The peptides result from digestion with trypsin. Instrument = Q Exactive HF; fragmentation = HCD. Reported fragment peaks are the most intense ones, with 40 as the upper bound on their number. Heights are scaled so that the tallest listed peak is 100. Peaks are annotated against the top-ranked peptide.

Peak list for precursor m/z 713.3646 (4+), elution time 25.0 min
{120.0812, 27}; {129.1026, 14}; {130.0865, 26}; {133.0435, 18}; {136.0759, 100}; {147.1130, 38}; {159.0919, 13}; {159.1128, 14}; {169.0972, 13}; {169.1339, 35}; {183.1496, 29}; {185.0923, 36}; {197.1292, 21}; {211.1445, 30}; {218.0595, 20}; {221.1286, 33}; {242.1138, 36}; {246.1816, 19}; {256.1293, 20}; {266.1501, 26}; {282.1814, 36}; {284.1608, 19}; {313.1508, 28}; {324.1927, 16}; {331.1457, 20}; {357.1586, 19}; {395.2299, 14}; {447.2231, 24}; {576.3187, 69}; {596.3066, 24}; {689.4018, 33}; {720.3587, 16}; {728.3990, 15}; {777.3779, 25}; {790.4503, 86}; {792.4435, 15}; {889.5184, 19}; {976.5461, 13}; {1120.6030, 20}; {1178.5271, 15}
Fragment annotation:
129.1026: y1-H2O
130.0865: y1-NH3
133.0435: imm(C(cam))
136.0759: imm(Y)
147.1130: y1
169.0972: AP internal
169.1339: PV-CO internal
183.1496: PL-CO internal
185.0923: PS internal
197.1292: PV internal
211.1445: PL internal
218.0595: C(cam)G internal
242.1138: b2-H2O
246.1816: y2
256.1293: APS internal
266.1501: PSV-H2O internal
282.1814: PLA internal
284.1608: PSV internal
313.1508: b3-H2O
331.1457: LGC(cam) internal
357.1586: PVC(cam) internal
447.2231: PSVY internal
576.3187: y5
596.3066: b6-H2O
689.4018: y6
777.3779: b7
790.4503: y7
889.5184: y8
976.5461: y9
1120.6030: y11
Sequence: (cam)-TTAPSVYPLAPVC(cam)GGTTGSSVTLGC(cam)LVK
Posterior probability: 0.30
Also possible: other - 0.70